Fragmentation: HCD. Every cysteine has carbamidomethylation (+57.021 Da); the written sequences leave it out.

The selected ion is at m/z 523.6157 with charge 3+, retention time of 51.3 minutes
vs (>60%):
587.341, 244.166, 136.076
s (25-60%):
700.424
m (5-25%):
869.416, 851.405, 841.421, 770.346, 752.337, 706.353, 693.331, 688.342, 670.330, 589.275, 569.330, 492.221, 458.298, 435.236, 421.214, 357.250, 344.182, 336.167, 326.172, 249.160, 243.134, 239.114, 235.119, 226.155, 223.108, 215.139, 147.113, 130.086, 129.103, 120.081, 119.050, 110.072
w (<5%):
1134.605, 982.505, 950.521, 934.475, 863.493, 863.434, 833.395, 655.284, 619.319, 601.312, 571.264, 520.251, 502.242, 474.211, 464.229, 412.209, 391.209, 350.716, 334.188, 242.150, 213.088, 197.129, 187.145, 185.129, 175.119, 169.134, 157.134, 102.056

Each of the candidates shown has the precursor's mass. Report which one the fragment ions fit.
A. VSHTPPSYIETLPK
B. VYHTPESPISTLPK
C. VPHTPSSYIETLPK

Option C: VPHTPSSYIETLPK.

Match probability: 99%
Peak annotations:
244.166  y2
136.076  Y immonium
587.341  y5
700.424  y6
869.416  b8
235.119  PH internal
688.342  b7-H2O
458.298  y4
851.405  b8-H2O
569.330  y5-H2O
129.103  y1-H2O
435.236  b4
706.353  b7
226.155  y2-H2O
239.114  HT internal
147.113  y1
357.250  y3
344.182  IET internal
110.072  H immonium
326.172  IET-H2O internal
336.167  PHT internal
243.134  IE internal
841.421  a8
215.139  TL internal
130.086  y1-NH3
619.319  b6
334.188  b3
187.145  TL-CO internal
601.312  b6-H2O
169.134  a2
197.129  b2
102.056  E immonium
350.716  y6²⁺
982.505  b9
863.493  y7
950.521  y8
1134.605  y10
520.251  PHTPS internal